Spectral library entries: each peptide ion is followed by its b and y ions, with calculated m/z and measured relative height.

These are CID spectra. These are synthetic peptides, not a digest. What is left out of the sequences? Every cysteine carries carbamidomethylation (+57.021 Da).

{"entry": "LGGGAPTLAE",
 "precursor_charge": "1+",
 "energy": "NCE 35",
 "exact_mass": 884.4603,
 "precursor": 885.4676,
 "peak_list": [[332.182, 10, "y3"], [356.193, 30, "b5"], [453.246, 10, "b6"], [530.282, 1000, "y5"], [554.293, 120, "b7"], [601.319, 60, "y6"], [658.341, 30, "y7"], [667.377, 630, "b8"], [715.362, 120, "y8"], [738.414, 750, "b9"], [772.384, 40, "y9"]]}

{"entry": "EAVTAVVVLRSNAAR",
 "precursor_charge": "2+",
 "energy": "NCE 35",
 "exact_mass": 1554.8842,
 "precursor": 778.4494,
 "peak_list": [[246.156, 10, "y2"], [300.155, 60, "b3"], [317.193, 20, "y3"], [401.203, 30, "b4"], [431.236, 40, "y4"], [443.764, 40, "y8++"], [472.240, 100, "b5"], [493.299, 40, "y9++"], [518.268, 240, "y5"], [542.833, 40, "y10++"], [571.309, 130, "b6"], [578.352, 70, "y11++"], [620.356, 20, "b12++"], [628.875, 80, "y12++"], [655.875, 10, "b13++"], [670.377, 80, "b7"], [674.369, 30, "y6"], [678.410, 80, "y13++"], [691.394, 10, "b14++"], [713.928, 620, "y14++"], [769.445, 1000, "b8"], [787.453, 20, "y7"], [886.522, 50, "y8"], [985.590, 80, "y9"], [1038.631, 130, "b10"], [1084.659, 50, "y10"], [1125.663, 20, "b11"], [1155.696, 20, "y11"], [1239.706, 250, "b12"], [1256.743, 30, "y12"], [1310.743, 60, "b13"], [1381.780, 340, "b14"]]}

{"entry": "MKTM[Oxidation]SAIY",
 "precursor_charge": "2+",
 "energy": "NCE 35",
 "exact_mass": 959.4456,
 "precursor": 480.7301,
 "peak_list": [[182.081, 450, "y1"], [260.143, 50, "b2"], [295.165, 100, "y2"], [333.651, 50, "b6++"], [366.202, 30, "y3"], [390.193, 190, "b7++"], [415.210, 20, "y7++"], [453.234, 40, "y4"], [508.226, 60, "b4"], [595.258, 20, "b5"], [666.295, 140, "b6"], [701.317, 110, "y6"], [779.379, 1000, "b7"], [829.412, 50, "y7"]]}

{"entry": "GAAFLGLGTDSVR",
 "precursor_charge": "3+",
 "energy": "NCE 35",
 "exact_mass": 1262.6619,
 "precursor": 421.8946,
 "peak_list": [[129.066, 600, "b2"], [200.103, 400, "b3"], [347.171, 500, "b4"], [402.714, 300, "y8++"], [459.256, 100, "y9++"], [460.255, 800, "b5"], [517.277, 100, "b6"], [532.790, 200, "y10++"], [568.309, 1000, "y11++"]]}

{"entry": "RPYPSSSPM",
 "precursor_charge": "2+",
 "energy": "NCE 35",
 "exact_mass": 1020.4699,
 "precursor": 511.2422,
 "peak_list": [[247.111, 710, "y2"], [254.161, 170, "b2"], [334.143, 80, "y3"], [388.190, 10, "b7++"], [417.224, 100, "b3"], [421.175, 10, "y4"], [436.717, 120, "b8++"], [601.309, 30, "b5"], [605.260, 80, "y6"], [688.341, 100, "b6"], [768.323, 160, "y7"], [775.373, 1000, "b7"]]}